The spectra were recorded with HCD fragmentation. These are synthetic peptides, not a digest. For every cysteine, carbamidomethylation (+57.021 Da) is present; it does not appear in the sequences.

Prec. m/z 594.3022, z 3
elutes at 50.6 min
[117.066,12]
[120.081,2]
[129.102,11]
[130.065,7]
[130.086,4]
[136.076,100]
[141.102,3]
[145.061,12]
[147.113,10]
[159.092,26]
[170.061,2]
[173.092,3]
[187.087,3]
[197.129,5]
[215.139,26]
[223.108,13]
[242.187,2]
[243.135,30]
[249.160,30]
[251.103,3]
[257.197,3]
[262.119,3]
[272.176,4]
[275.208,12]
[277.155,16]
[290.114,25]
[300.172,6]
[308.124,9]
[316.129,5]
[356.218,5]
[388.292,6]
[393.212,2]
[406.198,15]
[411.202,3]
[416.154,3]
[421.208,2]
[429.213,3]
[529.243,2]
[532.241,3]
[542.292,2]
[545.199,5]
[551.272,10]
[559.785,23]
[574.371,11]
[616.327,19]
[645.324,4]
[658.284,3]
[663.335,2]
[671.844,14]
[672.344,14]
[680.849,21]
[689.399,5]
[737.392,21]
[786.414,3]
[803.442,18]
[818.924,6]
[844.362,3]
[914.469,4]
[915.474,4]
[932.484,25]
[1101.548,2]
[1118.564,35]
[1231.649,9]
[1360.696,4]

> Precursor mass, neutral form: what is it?
Multiplying (m/z − 1.00728) by 3 gives a neutral mass of 1779.885 Da.

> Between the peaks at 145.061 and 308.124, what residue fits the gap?
Subtraction gives 163.063, which matches the residue mass of tyrosine (Y) (163.063).

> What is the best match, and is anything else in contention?
GSYLEIWENDWLKK
Estimated probability: 0.99

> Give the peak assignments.
117.066 a(2) | 129.102 y(1)-H2O | 130.086 y(1)-NH3 | 136.076 Y immonium | 145.061 b(2) | 147.113 y(1) | 159.092 W immonium | 215.139 LE-CO internal | 223.108 SY-CO internal | 242.187 LK internal | 243.135 LE internal | 249.160 YL-CO internal | 251.103 SY internal | 257.197 y(2)-H2O | 272.176 IW-CO internal | 275.208 y(2) | 277.155 YL internal | 290.114 b(3)-H2O | 300.172 IW internal | 308.124 b(3) | 316.129 WE internal | 356.218 LEI internal | 388.292 y(3) | 393.212 a(4) | 406.198 YLE internal | 411.202 EIW-H2O internal | 416.154 NDW internal | 421.208 b(4) | 429.213 EIW internal | 529.243 NDWL internal | 532.241 b(5)-H2O | 545.199 WEND internal | 551.272 y(8)-NH3^2 | 559.785 y(8)^2 | 574.371 y(4) | 616.327 y(9)^2 | 645.324 b(6)-H2O | 663.335 b(6) | 671.844 y(10)-H2O^2 | 672.344 y(10)-H2O^2 M+1 | 680.849 y(10)^2 | 689.399 y(5) | 737.392 y(11)^2 | 786.414 y(6)-NH3 | 803.442 y(6) | 818.924 y(12)^2 | 914.469 y(7)-H2O | 915.474 y(7)-H2O M+1 | 932.484 y(7) | 1118.564 y(8) | 1231.649 y(9) | 1360.696 y(10)

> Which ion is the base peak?
m/z 136.076 is identified as Y immonium, representing the immonium ion of tyrosine.

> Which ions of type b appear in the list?
b2, b3, b4 and b6.

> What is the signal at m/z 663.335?
For m/z 663.335, the assignment is b(6): the first 6 residues (GSYLEI), charge 1+.